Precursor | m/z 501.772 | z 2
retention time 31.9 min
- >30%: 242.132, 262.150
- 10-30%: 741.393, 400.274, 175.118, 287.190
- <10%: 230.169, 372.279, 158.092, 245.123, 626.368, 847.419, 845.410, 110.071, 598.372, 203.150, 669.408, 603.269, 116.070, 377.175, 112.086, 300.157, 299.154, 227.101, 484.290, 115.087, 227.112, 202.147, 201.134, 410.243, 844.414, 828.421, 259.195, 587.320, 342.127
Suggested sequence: [TMT6plex]-GLPEDSR (near certain)
PTMs: a TMT 6/10/11-plex tag on the N-terminus; Calculated monoisotopic mass: 1001.5345 Da; Share of listed intensity explained: 57%; Bonds covered: 5 of 6; Neutral mass: 1001.529 Da
Interpreted peaks:
  112.086 immonium R-NH3
  158.092 y1-NH3
  175.118 y1
  227.101 internal-PE
  230.169 whole tag
  245.123 y2-NH3
  259.195 a1
  262.150 y2
  287.190 b1
  342.127 internal-PED
  372.279 a2
  377.175 y3
  400.274 b2
  598.372 a4
  603.269 y5
  626.368 b4
  741.393 b5
  828.421 b6

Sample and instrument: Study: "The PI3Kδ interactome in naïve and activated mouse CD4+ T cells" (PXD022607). Sample source (organism): Mus musculus. Experimental condition: material: CD4+ T cell blasts; extract: streptavidin affinity purification; mixed: p110δ-AviTag vs control pull-down, unstimulated vs TCR-stimulated. Peptides were produced with trypsin as the protease. Which instrument and fragmentation? Q Exactive Plus and HCD.